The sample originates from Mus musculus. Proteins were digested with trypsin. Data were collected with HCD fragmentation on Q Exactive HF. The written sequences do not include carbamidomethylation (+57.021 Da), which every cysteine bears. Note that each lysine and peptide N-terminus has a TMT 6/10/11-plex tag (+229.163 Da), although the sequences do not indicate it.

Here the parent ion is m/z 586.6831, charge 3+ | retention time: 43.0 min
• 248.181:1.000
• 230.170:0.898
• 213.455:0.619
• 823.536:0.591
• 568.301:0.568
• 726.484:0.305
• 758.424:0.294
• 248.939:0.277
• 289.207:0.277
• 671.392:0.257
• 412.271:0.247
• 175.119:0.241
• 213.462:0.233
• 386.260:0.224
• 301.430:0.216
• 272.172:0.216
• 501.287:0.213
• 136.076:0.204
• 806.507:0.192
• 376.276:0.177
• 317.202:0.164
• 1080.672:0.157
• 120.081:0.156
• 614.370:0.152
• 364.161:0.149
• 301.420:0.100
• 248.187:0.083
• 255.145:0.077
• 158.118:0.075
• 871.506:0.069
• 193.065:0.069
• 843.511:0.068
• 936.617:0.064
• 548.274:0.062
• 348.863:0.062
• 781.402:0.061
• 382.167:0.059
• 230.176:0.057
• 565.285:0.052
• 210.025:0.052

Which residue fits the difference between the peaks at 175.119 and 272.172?
A residue mass of 97.053, that of proline (P), matches the observed gap of 97.053.

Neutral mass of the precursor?
1757.027 Da. Working: subtract the proton mass 1.00728 from the m/z, then multiply by 3.

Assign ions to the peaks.
y1 +R = 175.119, y2 +P = 272.172, y4 +PK = 726.484, y5 +P = 823.536, y5^2+ = 412.271, y6 +L = 936.617, y8 +GS = 1080.672, b1 +S = 317.202, b3 +M[+15.9949]T = 565.285, y2-NH3 = 255.145, y5-NH3 = 806.507, b3-CH4SO = 501.287, b4-CH4SO = 614.370, b5-CH4SO = 671.392, b6-CH4SO = 758.424, b7-CH4SO = 871.506, a1 = 289.207, cleaved tag = 230.170

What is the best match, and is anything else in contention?
1) SM[+15.9949]TLGSLPPKPR | 99%